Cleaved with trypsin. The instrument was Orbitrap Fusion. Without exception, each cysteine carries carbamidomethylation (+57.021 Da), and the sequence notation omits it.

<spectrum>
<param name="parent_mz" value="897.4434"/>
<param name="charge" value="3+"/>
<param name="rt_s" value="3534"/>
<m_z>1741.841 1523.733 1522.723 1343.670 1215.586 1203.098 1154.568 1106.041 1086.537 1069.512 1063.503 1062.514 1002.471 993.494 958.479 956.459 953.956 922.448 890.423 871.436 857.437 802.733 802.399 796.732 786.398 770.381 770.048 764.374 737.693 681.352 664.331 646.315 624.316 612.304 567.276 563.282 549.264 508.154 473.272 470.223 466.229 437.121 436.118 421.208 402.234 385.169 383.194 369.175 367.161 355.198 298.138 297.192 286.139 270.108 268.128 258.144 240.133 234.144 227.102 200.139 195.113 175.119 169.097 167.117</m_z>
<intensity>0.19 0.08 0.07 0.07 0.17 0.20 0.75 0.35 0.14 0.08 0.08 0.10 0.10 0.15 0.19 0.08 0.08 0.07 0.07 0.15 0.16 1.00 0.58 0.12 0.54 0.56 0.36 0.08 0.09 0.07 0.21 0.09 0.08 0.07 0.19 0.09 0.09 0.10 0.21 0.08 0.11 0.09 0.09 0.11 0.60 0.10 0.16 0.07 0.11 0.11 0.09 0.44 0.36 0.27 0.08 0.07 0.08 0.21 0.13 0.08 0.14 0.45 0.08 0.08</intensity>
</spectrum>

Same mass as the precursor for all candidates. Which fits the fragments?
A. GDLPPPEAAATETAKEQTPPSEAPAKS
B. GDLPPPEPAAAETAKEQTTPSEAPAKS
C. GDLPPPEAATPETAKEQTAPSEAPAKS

GDLPPPEAATPETAKEQTAPSEAPAKS, labeled C.

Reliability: confident
Peak annotations: 234.144 [y2]; 240.133 [int. APA]; 258.144 [a3]; 268.128 [b3-H2O]; 286.139 [b3]; 297.192 [int. PAK]; 298.138 [int. PEA]; 355.198 [a4]; 369.175 [int. PEAA]; 383.194 [b4]; 385.169 [int. APSE]; 402.234 [y4]; 421.208 [int. PPPE]; 466.229 [int. PPEAA]; 470.223 [int. PEAAT]; 473.272 [y5]; 563.282 [int. PPPEAA]; 567.276 [int. PPEAAT]; 786.398 [y8]; 802.399 [y24+++]; 802.733 [y24+++ isotope]; 857.437 [y9]; 871.436 [y17++]; 958.479 [y10]; 1069.512 [y11-NH3]; 1086.537 [y11]; 1106.041 [y22++]; 1154.568 [y23++]; 1203.098 [y24++]; 1215.586 [y12]; 1343.670 [y13]; 1741.841 [y17]